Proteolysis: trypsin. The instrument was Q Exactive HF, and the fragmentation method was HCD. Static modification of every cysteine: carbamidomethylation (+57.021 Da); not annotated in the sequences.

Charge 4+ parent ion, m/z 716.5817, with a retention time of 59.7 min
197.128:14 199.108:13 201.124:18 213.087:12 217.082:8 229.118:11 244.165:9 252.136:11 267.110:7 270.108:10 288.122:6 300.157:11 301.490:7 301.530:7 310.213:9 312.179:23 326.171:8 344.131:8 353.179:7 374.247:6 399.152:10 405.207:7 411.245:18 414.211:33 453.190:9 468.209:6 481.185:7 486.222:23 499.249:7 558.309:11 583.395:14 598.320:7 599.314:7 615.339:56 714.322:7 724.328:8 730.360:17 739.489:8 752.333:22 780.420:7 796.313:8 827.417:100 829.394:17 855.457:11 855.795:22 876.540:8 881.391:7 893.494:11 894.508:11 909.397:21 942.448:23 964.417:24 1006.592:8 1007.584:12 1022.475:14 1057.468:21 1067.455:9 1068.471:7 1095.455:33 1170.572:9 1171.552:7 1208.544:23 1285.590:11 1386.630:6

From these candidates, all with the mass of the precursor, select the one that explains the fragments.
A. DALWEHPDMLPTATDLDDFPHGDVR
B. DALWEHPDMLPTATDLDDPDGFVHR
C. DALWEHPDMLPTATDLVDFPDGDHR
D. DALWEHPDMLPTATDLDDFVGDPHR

Option B: DALWEHPDMLPTATDLDDPDGFVHR.

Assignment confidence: 0.99
Labelled peaks:
  199.108 PT internal
  201.124 DL-CO internal
  213.087 PD internal
  217.082 TD internal
  229.118 DL internal
  267.110 EH internal
  270.108 PDG internal
  288.122 ATD internal
  300.157 b3
  312.179 y2
  405.207 y7-H2O^2
  411.245 y3
  414.211 y7^2
  453.190 WEH internal
  481.185 HPDM internal
  486.222 PTATD internal
  558.309 y4
  598.320 y5-NH3
  615.339 y5
  730.360 y6
  752.333 b6
  827.417 y7
  942.448 y8
  964.417 b8
  1057.468 y9
  1067.455 b19^2
  1095.455 b9
  1170.572 y10
  1208.544 b10
  1285.590 y11
  1386.630 y12